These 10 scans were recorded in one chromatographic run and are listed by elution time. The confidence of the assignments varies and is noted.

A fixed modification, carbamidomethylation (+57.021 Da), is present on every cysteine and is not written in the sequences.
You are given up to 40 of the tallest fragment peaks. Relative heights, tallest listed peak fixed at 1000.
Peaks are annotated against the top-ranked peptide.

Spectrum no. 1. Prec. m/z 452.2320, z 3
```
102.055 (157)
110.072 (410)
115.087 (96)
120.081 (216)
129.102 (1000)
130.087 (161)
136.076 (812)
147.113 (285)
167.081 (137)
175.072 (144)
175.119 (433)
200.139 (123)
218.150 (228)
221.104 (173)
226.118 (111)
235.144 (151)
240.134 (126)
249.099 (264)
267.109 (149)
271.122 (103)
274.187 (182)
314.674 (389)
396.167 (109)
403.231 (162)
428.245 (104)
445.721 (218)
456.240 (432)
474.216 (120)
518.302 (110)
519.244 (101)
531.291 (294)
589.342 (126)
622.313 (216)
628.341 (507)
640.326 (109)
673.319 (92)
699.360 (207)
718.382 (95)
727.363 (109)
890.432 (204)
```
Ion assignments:
- 175.119: y1 +R
- 274.187: y2 +V
- 403.231: y3 +E
- 531.291: y4 +Q
- 628.341: y5 +P
- 314.674: y5^2
- 640.326: b6
- 727.363: b7 +S
- 622.313: b6-18
- 699.360: a7
- 240.134: APA internal
- 102.055: imm E
Top candidate: M[Oxidation]RPAPASPQEVR (moderate); or MRPAP[Oxidation]ASPQEVR (very low)
Neutral mass: 1353.674 Da

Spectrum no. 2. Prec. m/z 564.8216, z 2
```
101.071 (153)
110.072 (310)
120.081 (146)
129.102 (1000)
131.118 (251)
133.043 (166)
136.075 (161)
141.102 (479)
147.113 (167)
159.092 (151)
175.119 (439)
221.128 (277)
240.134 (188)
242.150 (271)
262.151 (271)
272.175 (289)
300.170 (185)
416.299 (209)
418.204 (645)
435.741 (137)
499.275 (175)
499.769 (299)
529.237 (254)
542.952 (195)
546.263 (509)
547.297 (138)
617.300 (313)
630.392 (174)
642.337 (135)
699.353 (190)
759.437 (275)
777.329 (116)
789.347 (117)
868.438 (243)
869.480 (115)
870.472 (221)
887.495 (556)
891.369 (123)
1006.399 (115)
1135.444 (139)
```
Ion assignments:
- 175.119: y1 +R
- 416.299: y3 +KL
- 630.392: y5 +VD
- 759.437: y6 +E
- 887.495: y7 +Q
- 242.150: b2 +LQ
- 869.480: y7-18
- 870.472: y7-17
- 435.741: y7-17^2
- 499.275: y8-18^2
- 499.769: y8-17^2
- 101.071: imm Q
Top candidate: LQQEVDKLR (high)
Mods: none; Share of listed intensity explained: 29%; From protein: Intermediate filament protein (DPMN_150080, A0A9D4FH12); Neutral mass: 1127.629 Da

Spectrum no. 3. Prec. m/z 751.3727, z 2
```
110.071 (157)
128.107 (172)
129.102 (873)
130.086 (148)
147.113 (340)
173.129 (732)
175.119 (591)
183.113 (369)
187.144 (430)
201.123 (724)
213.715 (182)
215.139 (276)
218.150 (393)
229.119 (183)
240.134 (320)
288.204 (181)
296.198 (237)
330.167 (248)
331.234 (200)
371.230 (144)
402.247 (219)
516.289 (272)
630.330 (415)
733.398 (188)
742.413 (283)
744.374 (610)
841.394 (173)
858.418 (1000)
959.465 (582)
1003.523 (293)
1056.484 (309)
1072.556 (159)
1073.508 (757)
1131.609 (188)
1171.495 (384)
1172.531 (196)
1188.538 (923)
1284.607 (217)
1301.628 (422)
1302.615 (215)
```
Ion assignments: no ion series assigned
Top candidate: none found
Neutral mass: 1500.731 Da

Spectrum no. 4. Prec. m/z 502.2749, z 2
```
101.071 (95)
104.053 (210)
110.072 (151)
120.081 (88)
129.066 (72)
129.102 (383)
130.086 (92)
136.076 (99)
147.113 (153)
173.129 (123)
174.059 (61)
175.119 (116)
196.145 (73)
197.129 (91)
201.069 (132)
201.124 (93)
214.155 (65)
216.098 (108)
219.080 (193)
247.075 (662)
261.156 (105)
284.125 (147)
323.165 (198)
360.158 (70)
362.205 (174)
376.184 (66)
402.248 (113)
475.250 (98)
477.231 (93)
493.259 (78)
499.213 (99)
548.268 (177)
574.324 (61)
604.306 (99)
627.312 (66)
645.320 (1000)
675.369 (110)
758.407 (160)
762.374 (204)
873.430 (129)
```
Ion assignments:
- 147.113: y1 +K
- 261.156: y2 +N
- 376.184: y3 +D
- 475.250: y4 +V
- 574.324: y5 +V
- 675.369: y6 +T
- 129.066: b2 +GA
- 216.098: b3 +S
- 129.102: y1-18
- 130.086: y1-17
- 101.071: a2
Top candidate: GASLTVVDNK (very high)
Mods: none; Share of listed intensity explained: 21%; From protein: Uncharacterized protein (DPMN_063522, A0A9D4HIN9); Neutral mass: 1002.535 Da

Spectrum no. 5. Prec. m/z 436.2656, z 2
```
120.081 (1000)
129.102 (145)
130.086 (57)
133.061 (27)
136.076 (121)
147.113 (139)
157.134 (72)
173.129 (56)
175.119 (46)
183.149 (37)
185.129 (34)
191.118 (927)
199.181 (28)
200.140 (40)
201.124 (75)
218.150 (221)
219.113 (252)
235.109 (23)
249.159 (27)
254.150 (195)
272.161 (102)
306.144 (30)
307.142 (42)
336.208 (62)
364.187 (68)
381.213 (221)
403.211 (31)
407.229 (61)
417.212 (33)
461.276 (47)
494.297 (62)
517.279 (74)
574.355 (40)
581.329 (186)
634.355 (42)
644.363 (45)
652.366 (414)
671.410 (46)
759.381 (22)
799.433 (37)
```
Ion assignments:
- 147.113: y1 +K
- 461.276: y4 +SNL
- 574.355: y5 +L
- 671.410: y6 +P
- 336.208: y6^2
- 201.124: b2 +IS
- 129.102: y1-18
- 130.086: y1-17
- 173.129: a2
Top candidate: ISPLSNLK (moderate)
Neutral mass: 870.517 Da

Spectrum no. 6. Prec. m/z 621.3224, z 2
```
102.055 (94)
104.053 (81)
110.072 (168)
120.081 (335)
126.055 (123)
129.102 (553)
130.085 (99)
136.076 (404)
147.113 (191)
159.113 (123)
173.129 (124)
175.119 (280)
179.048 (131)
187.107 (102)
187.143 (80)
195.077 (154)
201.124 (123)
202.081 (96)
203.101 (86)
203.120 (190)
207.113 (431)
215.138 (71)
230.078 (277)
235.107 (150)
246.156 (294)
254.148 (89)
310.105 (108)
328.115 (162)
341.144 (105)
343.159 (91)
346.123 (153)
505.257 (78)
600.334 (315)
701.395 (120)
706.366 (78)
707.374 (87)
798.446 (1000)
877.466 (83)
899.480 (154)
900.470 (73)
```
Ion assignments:
- 147.113: y1 +K
- 600.334: y5
- 899.480: y8 +GEI
- 230.078: b2 +ND
- 343.159: b3 +I
- 129.102: y1-18
- 130.085: y1-17
- 202.081: a2
- 102.055: imm E
Top candidate: NDIGEIPENIK (moderate)
Neutral mass: 1240.630 Da

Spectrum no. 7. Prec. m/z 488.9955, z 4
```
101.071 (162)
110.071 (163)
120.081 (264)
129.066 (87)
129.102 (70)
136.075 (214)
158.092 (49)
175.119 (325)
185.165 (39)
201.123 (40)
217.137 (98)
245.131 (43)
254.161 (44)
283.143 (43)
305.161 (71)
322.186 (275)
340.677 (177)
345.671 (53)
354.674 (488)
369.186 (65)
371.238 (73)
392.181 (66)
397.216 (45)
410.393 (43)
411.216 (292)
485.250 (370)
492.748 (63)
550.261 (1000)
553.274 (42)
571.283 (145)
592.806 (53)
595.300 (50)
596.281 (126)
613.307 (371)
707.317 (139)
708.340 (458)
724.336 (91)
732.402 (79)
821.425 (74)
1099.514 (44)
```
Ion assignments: no ion series assigned
Top candidate: no confident match
Neutral mass: 1951.953 Da

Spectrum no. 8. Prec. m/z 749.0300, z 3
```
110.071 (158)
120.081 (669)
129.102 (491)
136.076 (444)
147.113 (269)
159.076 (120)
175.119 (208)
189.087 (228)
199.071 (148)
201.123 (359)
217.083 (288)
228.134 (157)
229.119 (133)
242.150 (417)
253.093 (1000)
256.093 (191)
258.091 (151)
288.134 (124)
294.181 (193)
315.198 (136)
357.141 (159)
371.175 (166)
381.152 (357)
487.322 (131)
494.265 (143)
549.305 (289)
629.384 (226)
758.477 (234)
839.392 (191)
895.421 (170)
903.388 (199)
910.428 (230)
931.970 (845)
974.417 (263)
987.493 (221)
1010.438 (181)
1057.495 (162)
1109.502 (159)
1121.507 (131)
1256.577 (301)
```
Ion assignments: no ion series assigned
Top candidate: no confident match
Neutral mass: 2244.068 Da

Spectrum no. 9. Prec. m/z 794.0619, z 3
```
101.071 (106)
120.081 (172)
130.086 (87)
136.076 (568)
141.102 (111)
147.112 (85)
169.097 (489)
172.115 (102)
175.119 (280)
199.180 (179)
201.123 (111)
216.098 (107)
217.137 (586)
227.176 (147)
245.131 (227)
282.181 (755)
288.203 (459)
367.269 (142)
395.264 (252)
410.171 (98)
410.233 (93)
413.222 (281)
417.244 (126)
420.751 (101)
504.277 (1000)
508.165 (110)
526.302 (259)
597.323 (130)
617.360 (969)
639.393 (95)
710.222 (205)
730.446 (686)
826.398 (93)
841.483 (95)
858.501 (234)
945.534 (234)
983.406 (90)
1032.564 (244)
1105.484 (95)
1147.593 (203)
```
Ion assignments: no ion series assigned
Top candidate: no reliable match
Neutral mass: 2379.164 Da

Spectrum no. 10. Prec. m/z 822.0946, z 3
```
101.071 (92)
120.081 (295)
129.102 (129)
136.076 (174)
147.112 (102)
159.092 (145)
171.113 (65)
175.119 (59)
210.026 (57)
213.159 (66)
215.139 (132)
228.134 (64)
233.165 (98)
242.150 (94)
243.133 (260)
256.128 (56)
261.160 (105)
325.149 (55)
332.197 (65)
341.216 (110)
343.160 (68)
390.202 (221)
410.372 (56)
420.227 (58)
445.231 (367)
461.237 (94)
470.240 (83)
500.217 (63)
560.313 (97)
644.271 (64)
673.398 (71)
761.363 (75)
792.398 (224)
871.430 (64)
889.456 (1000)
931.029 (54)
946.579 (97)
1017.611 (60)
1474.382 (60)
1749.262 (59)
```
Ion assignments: no ion series assigned
Top candidate: unassigned
Neutral mass: 2463.262 Da

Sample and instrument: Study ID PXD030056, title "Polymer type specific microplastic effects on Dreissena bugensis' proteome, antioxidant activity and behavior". Sample from Dreissena rostriformis bugensis. Sample conditions: material: digestive gland. enzyme=trypsin. The data come from Q Exactive HF-X.